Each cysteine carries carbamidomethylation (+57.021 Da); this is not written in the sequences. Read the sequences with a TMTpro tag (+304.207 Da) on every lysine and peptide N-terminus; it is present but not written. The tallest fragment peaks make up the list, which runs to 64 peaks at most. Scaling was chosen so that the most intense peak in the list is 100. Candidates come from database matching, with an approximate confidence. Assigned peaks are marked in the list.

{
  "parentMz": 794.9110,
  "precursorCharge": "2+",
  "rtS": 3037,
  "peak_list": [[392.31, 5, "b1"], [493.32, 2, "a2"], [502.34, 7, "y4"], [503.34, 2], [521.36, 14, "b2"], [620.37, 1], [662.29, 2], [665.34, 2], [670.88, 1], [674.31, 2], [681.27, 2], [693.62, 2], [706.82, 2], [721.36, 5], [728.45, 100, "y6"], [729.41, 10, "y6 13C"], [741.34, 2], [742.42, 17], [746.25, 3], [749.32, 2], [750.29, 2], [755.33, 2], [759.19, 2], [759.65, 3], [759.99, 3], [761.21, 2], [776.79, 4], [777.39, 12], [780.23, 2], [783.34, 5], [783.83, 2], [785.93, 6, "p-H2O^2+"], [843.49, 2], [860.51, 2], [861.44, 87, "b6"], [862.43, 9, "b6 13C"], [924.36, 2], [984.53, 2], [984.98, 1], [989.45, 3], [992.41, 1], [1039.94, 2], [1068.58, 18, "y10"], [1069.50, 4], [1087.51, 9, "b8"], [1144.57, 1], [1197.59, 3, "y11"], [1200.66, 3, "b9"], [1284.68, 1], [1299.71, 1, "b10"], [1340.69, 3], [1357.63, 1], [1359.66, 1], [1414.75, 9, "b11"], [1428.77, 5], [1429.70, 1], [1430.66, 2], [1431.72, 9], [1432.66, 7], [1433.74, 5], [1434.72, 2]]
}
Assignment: SEPGADPEIVDR (0.99)
Modified residues: only the fixed ones | Elemental formula: C61[13C]7H110N16[15N]2O25 | Monoisotopic mass: 1587.8065 Da | Matched intensity: 67% | Backbone bonds with an ion: 7 of 11

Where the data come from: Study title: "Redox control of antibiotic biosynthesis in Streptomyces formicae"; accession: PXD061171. The sample was obtained from Streptomyces formicae. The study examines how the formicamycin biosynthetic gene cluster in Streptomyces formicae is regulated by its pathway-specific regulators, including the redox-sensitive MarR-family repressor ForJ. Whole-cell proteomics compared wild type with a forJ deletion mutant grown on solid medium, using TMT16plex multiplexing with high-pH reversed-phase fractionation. Recorded for this sample: material: whole-cell biomass; medium: SFM agar; time: 5 days growth. For digestion, trypsin was used. Spectra from Orbitrap Eclipse, fragmentation method CID. Low-resolution MS/MS; allow 0.5 m/z on fragment masses.